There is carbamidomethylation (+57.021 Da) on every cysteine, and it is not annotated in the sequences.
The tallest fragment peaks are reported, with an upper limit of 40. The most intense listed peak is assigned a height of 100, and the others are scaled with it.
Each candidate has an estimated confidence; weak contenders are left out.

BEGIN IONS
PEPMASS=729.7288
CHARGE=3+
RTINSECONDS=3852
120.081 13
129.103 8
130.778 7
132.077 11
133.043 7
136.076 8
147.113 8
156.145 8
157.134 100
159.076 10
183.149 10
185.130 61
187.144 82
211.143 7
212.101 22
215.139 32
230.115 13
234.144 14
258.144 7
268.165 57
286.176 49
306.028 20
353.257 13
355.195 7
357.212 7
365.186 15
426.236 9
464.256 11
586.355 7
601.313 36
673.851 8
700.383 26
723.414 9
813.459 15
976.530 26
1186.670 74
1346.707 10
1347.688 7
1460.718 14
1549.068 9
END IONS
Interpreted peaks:
| m/z | ion |
|---|---|
| 147.113 | y1 +K |
| 234.144 | y2 +S |
| 365.186 | y3 +M |
| 464.256 | y4 +V |
| 601.313 | y5 +H |
| 700.383 | y6 +V |
| 813.459 | y7 +I |
| 976.530 | y8 +Y |
| 1186.670 | y10 +PL |
| 1346.707 | y11 +C |
| 673.851 | y11++ |
| 1460.718 | y12 +N |
| 185.130 | b2 +AI |
| 286.176 | b3 +T |
| 129.103 | y1-H2O |
| 268.165 | b3-H2O |
| 157.134 | a2 |
| 159.076 | internal-AS |
| 183.149 | internal-PL-CO |
| 187.144 | internal-IT-CO |
| 211.143 | internal-PL |
| 212.101 | internal-ASA-H2O |
| 215.139 | internal-IT |
| 230.115 | internal-ASA |
| 258.144 | internal-SAV |
| 133.043 | immonium C(cam) |
| 136.076 | immonium Y |
First choice: AITIASAVNCPLYIVHVMSK (99%)
Modifications: only the fixed ones
Chemical formula: C98H163N25O27S2
Theoretical neutral mass: 2186.1592 Da
Precursor error: +2.5 ppm
Matched intensity: 85%
Backbone bonds with an ion: 13 of 19
Source protein: Dihydropyrimidinase (DPYS, Q14117)
Measured neutral mass: 2186.165 Da
Order taken from the database: A1-I2, I4-V8, P11-L12

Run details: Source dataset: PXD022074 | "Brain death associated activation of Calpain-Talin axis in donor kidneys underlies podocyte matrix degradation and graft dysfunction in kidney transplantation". The origin of the sample is Homo sapiens. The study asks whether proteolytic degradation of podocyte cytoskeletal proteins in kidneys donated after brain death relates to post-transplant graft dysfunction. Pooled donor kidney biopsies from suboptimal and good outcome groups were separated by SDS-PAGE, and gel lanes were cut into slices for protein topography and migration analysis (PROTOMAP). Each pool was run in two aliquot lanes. Conditions of this sample: run type: fraction series; material: kidney cortex biopsy, pooled; fraction: gel slice 12. Proteolytic enzyme: trypsin. The spectra were recorded on Q Exactive HF.